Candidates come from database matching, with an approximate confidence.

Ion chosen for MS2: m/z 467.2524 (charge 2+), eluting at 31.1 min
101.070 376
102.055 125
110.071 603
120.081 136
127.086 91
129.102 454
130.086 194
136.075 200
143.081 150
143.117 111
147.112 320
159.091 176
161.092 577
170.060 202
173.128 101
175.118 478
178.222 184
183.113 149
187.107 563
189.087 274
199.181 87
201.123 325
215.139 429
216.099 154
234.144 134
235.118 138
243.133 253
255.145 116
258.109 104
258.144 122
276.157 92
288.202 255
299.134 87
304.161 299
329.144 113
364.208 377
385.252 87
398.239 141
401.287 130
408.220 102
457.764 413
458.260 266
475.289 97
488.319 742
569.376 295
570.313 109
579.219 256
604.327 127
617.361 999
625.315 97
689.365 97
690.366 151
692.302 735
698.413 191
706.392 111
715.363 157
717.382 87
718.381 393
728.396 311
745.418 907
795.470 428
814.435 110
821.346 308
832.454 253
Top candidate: TSQESLLR, probability 0.99
Mods: none
Calculated monoisotopic mass: 932.4927 Da
Error: -2.6 ppm
Share of listed intensity explained: 37%
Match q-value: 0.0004
Neutral mass: 932.490 Da
Peaks accounted for:
- 101.07: immonium Q
- 102.06: immonium E
- 161.09: a2+
- 175.12: y1+
- 189.09: b2+
- 288.20: y2+
- 299.13: b3-H2O+
- 364.21: y6-H2O++
- 401.29: y3+
- 408.22: y7-NH3++
- 488.32: y4+
- 617.36: y5+
- 728.40: y6-NH3+
- 745.42: y6+
- 814.44: y7-H2O+
- 832.45: y7+

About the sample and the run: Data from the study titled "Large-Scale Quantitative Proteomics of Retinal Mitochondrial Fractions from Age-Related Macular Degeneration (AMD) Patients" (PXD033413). Taxonomy: Homo sapiens. Proteins were proteolysed with trypsin. Acquired on Orbitrap Fusion Lumos.